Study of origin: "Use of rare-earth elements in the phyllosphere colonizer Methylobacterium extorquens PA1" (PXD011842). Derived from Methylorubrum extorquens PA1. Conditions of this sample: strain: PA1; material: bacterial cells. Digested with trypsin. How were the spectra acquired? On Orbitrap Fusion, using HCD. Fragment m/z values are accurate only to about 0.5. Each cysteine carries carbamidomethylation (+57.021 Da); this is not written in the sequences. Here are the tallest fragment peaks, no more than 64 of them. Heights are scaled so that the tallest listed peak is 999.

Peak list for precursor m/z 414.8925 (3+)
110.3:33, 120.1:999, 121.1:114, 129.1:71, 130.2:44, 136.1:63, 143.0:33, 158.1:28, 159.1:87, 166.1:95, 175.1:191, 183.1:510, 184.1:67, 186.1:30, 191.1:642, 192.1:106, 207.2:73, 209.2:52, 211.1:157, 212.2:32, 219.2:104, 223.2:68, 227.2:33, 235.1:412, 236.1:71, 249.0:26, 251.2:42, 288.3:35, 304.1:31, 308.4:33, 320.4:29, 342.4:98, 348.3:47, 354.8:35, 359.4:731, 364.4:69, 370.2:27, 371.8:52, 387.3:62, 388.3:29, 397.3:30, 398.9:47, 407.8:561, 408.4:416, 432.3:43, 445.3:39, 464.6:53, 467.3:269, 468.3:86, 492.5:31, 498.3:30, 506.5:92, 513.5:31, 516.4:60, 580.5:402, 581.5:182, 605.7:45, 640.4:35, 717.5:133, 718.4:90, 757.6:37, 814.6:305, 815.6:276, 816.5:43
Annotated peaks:
  175.1 y1+ +R
  467.3 y3+ +YE
  580.5 y4+ +I
  717.5 y5+ +H
  359.4 y5++
  814.6 y6+ +P
  407.8 y6++
  342.4 y8+++ +PL
  219.2 b2+ +AF
  191.1 a2+
  288.3 a3+
  120.1 imm(F)
  136.1 imm(Y)
  468.3 y3+ isotope
  581.5 y4+ isotope
Top hit: AFPLPHIYER
ID confidence: 0.99
Molecular formula: C60H87N15O14; Calculated monoisotopic mass: 1241.6557 Da; Precursor mass error: -0.0 ppm; Cleavages seen: 6 of 9; Source protein: Quinolinate synthase (nadA, A0A2N9AQX7); Taxon: Methylorubrum extorquens; Neutral mass: 1241.656 Da